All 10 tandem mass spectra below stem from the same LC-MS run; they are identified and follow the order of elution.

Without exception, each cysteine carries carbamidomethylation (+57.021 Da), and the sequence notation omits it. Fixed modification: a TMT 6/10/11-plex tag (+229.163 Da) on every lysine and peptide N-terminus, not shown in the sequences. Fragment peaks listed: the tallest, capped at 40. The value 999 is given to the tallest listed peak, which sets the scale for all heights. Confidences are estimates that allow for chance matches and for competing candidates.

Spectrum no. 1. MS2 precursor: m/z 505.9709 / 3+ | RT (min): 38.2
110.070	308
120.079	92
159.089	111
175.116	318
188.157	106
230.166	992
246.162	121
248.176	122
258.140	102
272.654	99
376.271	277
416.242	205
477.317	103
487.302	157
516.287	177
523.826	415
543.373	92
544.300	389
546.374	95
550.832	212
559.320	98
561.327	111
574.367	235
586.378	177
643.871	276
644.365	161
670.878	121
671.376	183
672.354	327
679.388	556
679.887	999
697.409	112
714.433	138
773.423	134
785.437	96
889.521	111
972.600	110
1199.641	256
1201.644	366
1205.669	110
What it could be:
1) WQQLQAKR 99%
PTMs: only the fixed ones | Protein match: Pre-mRNA-processing-splicing factor 8 (Prpf8, Q99PV0)
Labelled peaks:
110.070	308	?
120.079	92	?
159.089	111	imm. W
175.116	318	y1
188.157	106	?
230.166	992	cleaved tag
246.162	121	?
248.176	122	?
258.140	102	?
272.654	99	?
376.271	277	?
416.242	205	b1
477.317	103	?
487.302	157	?
516.287	177	?
523.826	415	?
543.373	92	?
544.300	389	b2
546.374	95	?
550.832	212	y7²⁺
559.320	98	?
561.327	111	?
574.367	235	?
586.378	177	y3-NH3
643.871	276	?
644.365	161	a3
670.878	121	?
671.376	183	?
672.354	327	b3
679.388	556	?
679.887	999	?
697.409	112	?
714.433	138	y4-NH3
773.423	134	?
785.437	96	b4
889.521	111	?
972.600	110	y6
1199.641	256	?
1201.644	366	?
1205.669	110	?

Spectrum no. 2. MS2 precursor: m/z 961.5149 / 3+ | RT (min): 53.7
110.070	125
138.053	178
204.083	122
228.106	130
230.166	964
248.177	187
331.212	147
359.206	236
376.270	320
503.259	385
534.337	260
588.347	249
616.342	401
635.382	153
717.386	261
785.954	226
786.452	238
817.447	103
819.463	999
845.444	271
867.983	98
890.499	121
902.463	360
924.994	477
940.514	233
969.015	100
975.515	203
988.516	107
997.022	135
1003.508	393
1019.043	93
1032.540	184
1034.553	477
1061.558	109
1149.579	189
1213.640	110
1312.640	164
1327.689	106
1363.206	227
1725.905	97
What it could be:
1) EGSITQGTPLKYDSGAPSTGTK 99%
PTMs: only the fixed ones | Protein match: Nuclear receptor corepressor 2 (Ncor2, Q9WU42)
Labelled peaks:
110.070	125	?
138.053	178	?
204.083	122	?
228.106	130	?
230.166	964	cleaved tag
248.177	187	?
331.212	147	a1
359.206	236	b1
376.270	320	y1
503.259	385	b3
534.337	260	y3
588.347	249	a4
616.342	401	b4
635.382	153	y4
717.386	261	b5
785.954	226	b11²⁺
786.452	238	b11²⁺ M+1
817.447	103	a6
819.463	999	y6
845.444	271	b6
867.983	98	?
890.499	121	y7
902.463	360	b7
924.994	477	b13²⁺
940.514	233	y14²⁺
969.015	100	?
975.515	203	a8
988.516	107	b15-NH3²⁺
997.022	135	b15²⁺
1003.508	393	b8
1019.043	93	?
1032.540	184	b16²⁺
1034.553	477	y9
1061.558	109	?
1149.579	189	y10
1213.640	110	b10
1312.640	164	y11
1327.689	106	?
1363.206	227	?
1725.905	97	?

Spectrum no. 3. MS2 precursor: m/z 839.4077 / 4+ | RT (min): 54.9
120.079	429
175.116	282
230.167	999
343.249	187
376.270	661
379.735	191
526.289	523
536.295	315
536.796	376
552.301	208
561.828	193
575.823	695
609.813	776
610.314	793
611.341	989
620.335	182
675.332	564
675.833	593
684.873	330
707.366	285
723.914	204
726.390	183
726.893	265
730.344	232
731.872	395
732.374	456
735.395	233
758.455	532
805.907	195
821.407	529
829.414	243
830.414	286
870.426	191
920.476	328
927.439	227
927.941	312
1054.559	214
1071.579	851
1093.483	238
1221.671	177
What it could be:
1) DSAQKDDMIFEDCGNVPSEPKER 90%
PTMs: only the fixed ones | Protein match: Sodium/potassium-transporting ATPase subunit beta-1 (Atp1b1, P14094)
Labelled peaks:
120.079	429	imm. F
175.116	282	y1
230.167	999	cleaved tag
343.249	187	?
376.270	661	?
379.735	191	y4²⁺
526.289	523	?
536.295	315	y7²⁺
536.796	376	y7²⁺ M+1
552.301	208	b6²⁺
561.828	193	?
575.823	695	?
609.813	776	b7²⁺
610.314	793	b7²⁺ M+1
611.341	989	?
620.335	182	?
675.332	564	b8²⁺
675.833	593	b8²⁺ M+1
684.873	330	?
707.366	285	?
723.914	204	?
726.390	183	?
726.893	265	?
730.344	232	?
731.872	395	b9²⁺
732.374	456	b9²⁺ M+1
735.395	233	?
758.455	532	y4
805.907	195	?
821.407	529	?
829.414	243	?
830.414	286	?
870.426	191	?
920.476	328	?
927.439	227	b12²⁺
927.941	312	b12²⁺ M+1
1054.559	214	y7-NH3
1071.579	851	y7
1093.483	238	?
1221.671	177	?

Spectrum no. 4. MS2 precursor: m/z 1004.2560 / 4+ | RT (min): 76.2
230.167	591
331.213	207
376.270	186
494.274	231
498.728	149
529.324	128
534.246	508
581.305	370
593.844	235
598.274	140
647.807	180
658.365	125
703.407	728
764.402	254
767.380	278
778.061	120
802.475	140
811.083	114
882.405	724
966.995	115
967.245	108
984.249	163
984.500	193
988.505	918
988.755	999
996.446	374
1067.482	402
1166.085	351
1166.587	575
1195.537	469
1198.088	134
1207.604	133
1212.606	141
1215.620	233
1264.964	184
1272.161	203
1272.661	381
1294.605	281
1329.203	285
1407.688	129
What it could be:
1) TYSWDNAQVILVGNKCDM[+15.9949]EEERVVPTEK 99%
PTMs: oxidation on M18 | Protein match: Ras-related protein Rab-3B (Rab3b, Q9CZT8)
Labelled peaks:
230.167	591	cleaved tag
331.213	207	b1
376.270	186	y1
494.274	231	b2
498.728	149	?
529.324	128	y7²⁺
534.246	508	?
581.305	370	b3
593.844	235	y8²⁺
598.274	140	?
647.807	180	?
658.365	125	y9²⁺
703.407	728	y4
764.402	254	?
767.380	278	b4
778.061	120	?
802.475	140	y5
811.083	114	?
882.405	724	b5
966.995	115	?
967.245	108	?
984.249	163	?
984.500	193	?
988.505	918	?
988.755	999	?
996.446	374	b6
1067.482	402	b7
1166.085	351	y16-CH4SO²⁺
1166.587	575	y16-CH4SO²⁺ M+1
1195.537	469	b8
1198.088	134	y16²⁺
1207.604	133	?
1212.606	141	?
1215.620	233	?
1264.964	184	?
1272.161	203	?
1272.661	381	?
1294.605	281	b9
1329.203	285	?
1407.688	129	b10

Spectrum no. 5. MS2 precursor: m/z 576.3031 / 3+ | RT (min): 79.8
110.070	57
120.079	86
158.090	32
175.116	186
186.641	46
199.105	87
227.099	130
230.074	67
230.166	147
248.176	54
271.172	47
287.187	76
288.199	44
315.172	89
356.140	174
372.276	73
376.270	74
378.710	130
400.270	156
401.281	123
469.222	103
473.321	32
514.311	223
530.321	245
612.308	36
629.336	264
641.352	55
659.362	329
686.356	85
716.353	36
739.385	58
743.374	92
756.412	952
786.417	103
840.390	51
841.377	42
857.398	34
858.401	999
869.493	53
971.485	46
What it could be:
1) GINDGGDLPEELLR 99%
PTMs: only the fixed ones
Labelled peaks:
110.070	57	?
120.079	86	?
158.090	32	y1-NH3
175.116	186	y1
186.641	46	?
199.105	87	PE-CO internal
227.099	130	PE internal
230.074	67	ND internal
230.166	147	cleaved tag
248.176	54	?
271.172	47	y2-NH3
287.187	76	b1
288.199	44	y2
315.172	89	?
356.140	174	PEE internal
372.276	73	a2
376.270	74	?
378.710	130	y6²⁺
400.270	156	b2
401.281	123	y3
469.222	103	LPEE internal
473.321	32	?
514.311	223	b3
530.321	245	y4
612.308	36	b4-NH3
629.336	264	b4
641.352	55	y5-H2O
659.362	329	y5
686.356	85	b5
716.353	36	?
739.385	58	y6-NH3
743.374	92	b6
756.412	952	y6
786.417	103	?
840.390	51	b7-H2O
841.377	42	b7-NH3
857.398	34	?
858.401	999	b7
869.493	53	y7
971.485	46	b8

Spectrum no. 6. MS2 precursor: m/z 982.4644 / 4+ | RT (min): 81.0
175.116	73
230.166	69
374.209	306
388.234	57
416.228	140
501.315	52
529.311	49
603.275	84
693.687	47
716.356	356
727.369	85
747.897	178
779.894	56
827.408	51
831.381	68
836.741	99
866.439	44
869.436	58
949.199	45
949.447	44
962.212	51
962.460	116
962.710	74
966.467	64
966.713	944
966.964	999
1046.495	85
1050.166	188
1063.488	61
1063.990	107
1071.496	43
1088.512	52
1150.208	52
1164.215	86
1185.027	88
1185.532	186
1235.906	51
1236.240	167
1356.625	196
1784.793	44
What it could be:
1) ADLM[+15.9949]DRLQAALDNEAGGRPAMEPGNGSLDLGGDAAGR 90%
PTMs: oxidation on M4 | Protein match: Heterogeneous nuclear ribonucleoprotein U (Hnrnpu, Q8VEK3)
Labelled peaks:
175.116	73	y1
230.166	69	cleaved tag
374.209	306	y4
388.234	57	a2
416.228	140	b2
501.315	52	a3
529.311	49	b3
603.275	84	y7
693.687	47	?
716.356	356	y8
727.369	85	b5-CH4SO
747.897	178	?
779.894	56	b12²⁺
827.408	51	?
831.381	68	y9
836.741	99	?
866.439	44	?
869.436	58	?
949.199	45	?
949.447	44	?
962.212	51	?
962.460	116	?
962.710	74	?
966.467	64	parent-CH4SO⁴⁺
966.713	944	?
966.964	999	?
1046.495	85	?
1050.166	188	?
1063.488	61	y23²⁺
1063.990	107	y23²⁺ M+1
1071.496	43	y12-NH3
1088.512	52	y12
1150.208	52	?
1164.215	86	?
1185.027	88	y25²⁺
1185.532	186	y13-NH3
1235.906	51	?
1236.240	167	?
1356.625	196	y15
1784.793	44	y19

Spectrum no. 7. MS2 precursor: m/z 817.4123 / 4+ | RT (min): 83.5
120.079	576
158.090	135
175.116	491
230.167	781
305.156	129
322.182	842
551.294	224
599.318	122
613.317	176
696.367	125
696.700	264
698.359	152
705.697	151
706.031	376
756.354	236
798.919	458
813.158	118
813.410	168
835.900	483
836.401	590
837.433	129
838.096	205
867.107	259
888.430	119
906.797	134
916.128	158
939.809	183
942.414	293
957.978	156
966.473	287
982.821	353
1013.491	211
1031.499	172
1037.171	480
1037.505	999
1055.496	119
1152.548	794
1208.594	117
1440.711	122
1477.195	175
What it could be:
1) YSAFRELEQTTDSKPLGESFAEFR 90%
PTMs: only the fixed ones | Protein match: Synergin gamma (Synrg, Q5SV85)
Labelled peaks:
120.079	576	imm. F
158.090	135	y1-NH3
175.116	491	y1
230.167	781	cleaved tag
305.156	129	y2-NH3
322.182	842	y2
551.294	224	b3
599.318	122	?
613.317	176	b8²⁺
696.367	125	?
696.700	264	?
698.359	152	b4
705.697	151	b14³⁺
706.031	376	b14³⁺ M+1
756.354	236	y6
798.919	458	y12²⁺
813.158	118	parent-NH3⁴⁺
813.410	168	parent-NH3⁴⁺ M+1
835.900	483	b12²⁺
836.401	590	b12²⁺ M+1
837.433	129	b5-NH3
838.096	205	?
867.107	259	?
888.430	119	?
906.797	134	?
916.128	158	?
939.809	183	?
942.414	293	y8
957.978	156	?
966.473	287	b6-NH3
982.821	353	?
1013.491	211	?
1031.499	172	b23³⁺
1037.171	480	?
1037.505	999	?
1055.496	119	y9
1152.548	794	y10
1208.594	117	b8-NH3
1440.711	122	?
1477.195	175	?

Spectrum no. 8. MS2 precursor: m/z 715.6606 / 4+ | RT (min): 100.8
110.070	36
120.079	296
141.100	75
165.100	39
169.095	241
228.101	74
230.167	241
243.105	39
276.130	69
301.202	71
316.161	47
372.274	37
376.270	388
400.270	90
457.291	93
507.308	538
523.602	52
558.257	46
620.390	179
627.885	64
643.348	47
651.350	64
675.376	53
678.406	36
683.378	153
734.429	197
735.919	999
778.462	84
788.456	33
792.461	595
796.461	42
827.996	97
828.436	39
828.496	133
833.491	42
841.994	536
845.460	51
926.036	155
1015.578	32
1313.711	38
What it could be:
1) AVGPEITKTDLVPAFQNLMK 99%
PTMs: only the fixed ones | Protein match: Serine/threonine-protein phosphatase 2A 65 kDa regulatory subunit A alpha isoform (Ppp2r1a, Q76MZ3)
Labelled peaks:
110.070	36	?
120.079	296	imm. F
141.100	75	PA-CO internal
165.100	39	?
169.095	241	PA internal
228.101	74	?
230.167	241	cleaved tag
243.105	39	QN internal
276.130	69	FQ internal
301.202	71	b1
316.161	47	PAF internal
372.274	37	a2
376.270	388	y1
400.270	90	b2
457.291	93	b3
507.308	538	y2
523.602	52	?
558.257	46	PAFQN internal
620.390	179	y3
627.885	64	b8²⁺
643.348	47	?
651.350	64	?
675.376	53	TKTD internal
678.406	36	b9²⁺
683.378	153	b5
734.429	197	y4
735.919	999	b10²⁺
778.462	84	?
788.456	33	?
792.461	595	b11²⁺
796.461	42	b6
827.996	97	?
828.436	39	?
828.496	133	?
833.491	42	?
841.994	536	b12²⁺
845.460	51	y5-NH3
926.036	155	b14²⁺
1015.578	32	?
1313.711	38	?

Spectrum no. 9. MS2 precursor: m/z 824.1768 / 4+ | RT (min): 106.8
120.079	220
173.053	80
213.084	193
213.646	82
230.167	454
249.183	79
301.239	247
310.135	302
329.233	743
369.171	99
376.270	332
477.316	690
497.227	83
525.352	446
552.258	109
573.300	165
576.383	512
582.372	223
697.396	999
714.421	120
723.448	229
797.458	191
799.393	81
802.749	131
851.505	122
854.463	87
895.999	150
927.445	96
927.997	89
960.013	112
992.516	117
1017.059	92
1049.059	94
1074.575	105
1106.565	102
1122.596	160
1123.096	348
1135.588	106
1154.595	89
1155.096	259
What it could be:
1) VPVGDQPPDIEFQIRDM[+15.9949]LM[+15.9949]QFVTK 90%
PTMs: oxidation on M17 and oxidation on M19 | Protein match: Dynamin-1 (Dnm1, P39053)
Labelled peaks:
120.079	220	imm. F
173.053	80	GD internal
213.084	193	PD internal
213.646	82	?
230.167	454	cleaved tag
249.183	79	?
301.239	247	a1
310.135	302	PPD internal
329.233	743	b1
369.171	99	PVGD internal
376.270	332	y1
477.316	690	y2
497.227	83	PVGDQ internal
525.352	446	b3
552.258	109	PPDIE internal
573.300	165	?
576.383	512	y3
582.372	223	b4
697.396	999	b5
714.421	120	?
723.448	229	y4
797.458	191	?
799.393	81	?
802.749	131	?
851.505	122	y5
854.463	87	?
895.999	150	?
927.445	96	?
927.997	89	?
960.013	112	?
992.516	117	?
1017.059	92	?
1049.059	94	?
1074.575	105	?
1106.565	102	?
1122.596	160	?
1123.096	348	?
1135.588	106	?
1154.595	89	?
1155.096	259	?

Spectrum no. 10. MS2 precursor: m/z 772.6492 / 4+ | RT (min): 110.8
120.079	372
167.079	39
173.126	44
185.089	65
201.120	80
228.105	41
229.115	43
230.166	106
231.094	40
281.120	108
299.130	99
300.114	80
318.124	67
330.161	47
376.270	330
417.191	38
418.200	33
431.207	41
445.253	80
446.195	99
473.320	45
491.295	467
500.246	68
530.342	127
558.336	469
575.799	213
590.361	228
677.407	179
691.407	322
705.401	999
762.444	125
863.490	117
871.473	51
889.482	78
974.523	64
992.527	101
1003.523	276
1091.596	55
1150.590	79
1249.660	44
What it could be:
1) GTGLFPSNFVTTDLSTEVETATVDK 99%
PTMs: only the fixed ones | Protein match: Signal transducing adapter molecule 2 (Stam2, O88811)
Labelled peaks:
120.079	372	imm. F
167.079	39	PS-H2O internal
173.126	44	VT-CO internal
185.089	65	PS internal
201.120	80	VT internal
228.105	41	?
229.115	43	DL internal
230.166	106	cleaved tag
231.094	40	TE internal
281.120	108	PSN-H2O internal
299.130	99	PSN internal
300.114	80	TTD-H2O internal
318.124	67	TTD internal
330.161	47	TDL internal
376.270	330	y1
417.191	38	VTTD internal
418.200	33	?
431.207	41	TTDL internal
445.253	80	b3
446.195	99	FPSN internal
473.320	45	?
491.295	467	y2
500.246	68	?
530.342	127	a4
558.336	469	b4
575.799	213	?
590.361	228	y3
677.407	179	a5
691.407	322	y4
705.401	999	b5
762.444	125	y5
863.490	117	y6
871.473	51	b7-H2O
889.482	78	b7
974.523	64	y7-H2O
992.527	101	y7
1003.523	276	b8
1091.596	55	y8
1150.590	79	b9
1249.660	44	b10

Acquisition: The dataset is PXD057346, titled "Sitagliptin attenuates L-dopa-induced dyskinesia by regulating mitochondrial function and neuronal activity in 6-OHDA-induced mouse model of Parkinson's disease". organism=Mus musculus. Experimental condition: run type: fraction series; material: striatum; mixed conditions: vehicle + L-dopa and sitagliptin + L-dopa; fraction: fraction 01. Cleaved with trypsin. Tandem mass spectra were obtained on Orbitrap Exploris 240 by means of HCD fragmentation.